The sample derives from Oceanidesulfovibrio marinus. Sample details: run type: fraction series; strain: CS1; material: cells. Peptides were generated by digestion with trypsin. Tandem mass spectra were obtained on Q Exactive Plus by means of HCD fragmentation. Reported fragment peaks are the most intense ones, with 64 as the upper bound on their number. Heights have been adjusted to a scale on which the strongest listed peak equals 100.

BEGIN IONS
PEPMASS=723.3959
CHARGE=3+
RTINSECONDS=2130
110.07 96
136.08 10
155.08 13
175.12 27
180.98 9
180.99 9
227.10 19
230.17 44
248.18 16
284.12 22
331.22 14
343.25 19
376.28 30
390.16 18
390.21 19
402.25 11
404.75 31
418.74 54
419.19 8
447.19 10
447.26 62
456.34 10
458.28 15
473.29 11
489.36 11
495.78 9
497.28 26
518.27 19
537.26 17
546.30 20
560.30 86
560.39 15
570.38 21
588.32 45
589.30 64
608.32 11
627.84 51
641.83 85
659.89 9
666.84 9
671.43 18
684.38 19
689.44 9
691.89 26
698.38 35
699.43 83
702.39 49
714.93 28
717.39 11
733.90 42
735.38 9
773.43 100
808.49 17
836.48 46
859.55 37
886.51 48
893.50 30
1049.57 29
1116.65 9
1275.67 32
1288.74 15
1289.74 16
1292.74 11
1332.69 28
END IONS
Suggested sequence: [+229.1629]-IINEHGPEYIAIAQGTGR (confidence 0.99)
PTMs: a TMT 6/10/11-plex tag on the N-terminus
Theoretical neutral mass: 2167.1589 Da
Error: +3.2 ppm
Bond coverage: 15 of 17
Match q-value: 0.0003
Neutral mass: 2167.166 Da
Residues whose order the peaks leave open: G15-G17
Assigned peaks: immonium H = 110.07 | immonium Y = 136.08 | int. GP = 155.08 | y1 = 175.12 | int. PE = 227.10 | whole tag = 230.17 | int. GPE = 284.12 | b1 = 343.25 | int. PEY = 390.16 | y4 = 390.21 | b5++ = 418.74 | int. GPEY = 447.19 | b6++ = 447.26 | b2 = 456.34 | b7++ = 495.78 | y5 = 518.27 | b8++ = 560.30 | b3 = 570.38 | y6 = 589.30 | b9++ = 641.83 | y13++ = 666.84 | a4 = 671.43 | y7-H2O = 684.38 | b10++ = 698.38 | b4 = 699.43 | y7 = 702.39 | prec-H2O+++ = 717.39 | b11++ = 733.90 | y14++ = 735.38 | y8 = 773.43 | a5 = 808.49 | b5 = 836.48 | y9 = 886.51 | b6 = 893.50 | y10 = 1049.57 | y12 = 1275.67 | y13 = 1332.69